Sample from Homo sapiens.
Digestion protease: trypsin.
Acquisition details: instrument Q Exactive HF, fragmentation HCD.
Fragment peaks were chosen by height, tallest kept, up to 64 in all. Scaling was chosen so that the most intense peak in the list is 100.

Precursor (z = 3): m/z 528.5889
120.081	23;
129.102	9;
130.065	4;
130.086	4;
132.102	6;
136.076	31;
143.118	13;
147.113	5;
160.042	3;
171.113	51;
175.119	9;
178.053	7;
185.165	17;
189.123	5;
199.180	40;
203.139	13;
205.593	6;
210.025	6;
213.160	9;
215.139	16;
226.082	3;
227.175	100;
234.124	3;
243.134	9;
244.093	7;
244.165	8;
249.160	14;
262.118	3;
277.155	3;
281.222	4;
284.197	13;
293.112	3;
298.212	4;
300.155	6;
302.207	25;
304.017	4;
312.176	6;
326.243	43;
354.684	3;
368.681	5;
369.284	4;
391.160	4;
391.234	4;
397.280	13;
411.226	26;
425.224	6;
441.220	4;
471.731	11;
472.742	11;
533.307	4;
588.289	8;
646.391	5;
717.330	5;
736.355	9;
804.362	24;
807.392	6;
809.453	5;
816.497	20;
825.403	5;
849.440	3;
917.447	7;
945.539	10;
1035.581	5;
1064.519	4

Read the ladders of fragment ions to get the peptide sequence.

With a charge of 3+, the precursor at m/z 528.5889 amounts to 1582.745 Da as a neutral molecule.

The y series is read from the C-terminus and starts from water plus a proton (19.018):
y1 175.119: +156.101 = R
y2 312.176: +137.057 = H
y3 441.220: +129.044 = E
y4 588.289: +147.069 = F
y5 717.330: +129.041 = E
y6 804.362: +87.032 = S
y7 917.447: +113.085 = L/I
y8 1064.519: +147.072 = F
Mass difference, last y ion to MH+: 519.23 = a gap, left open

From these steps alone: {519.23}FLSEFEHR. L is written for L/I.

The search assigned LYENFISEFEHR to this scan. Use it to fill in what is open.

519.23 = LYEN (calculated 519.233)
The whole peptide comes to 1582.742 Da, against 1582.745 measured.

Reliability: very high, 99%
Fragment assignments: y1 (175.119) | y2 (312.176) | y3 (441.220) | y4 (588.289) | y5 (717.330) | y6 (804.362) | y7 (917.447) | y8 (1064.519) | b2 (277.155) | a2 (249.160) | immonium F (120.081) | immonium Y (136.076)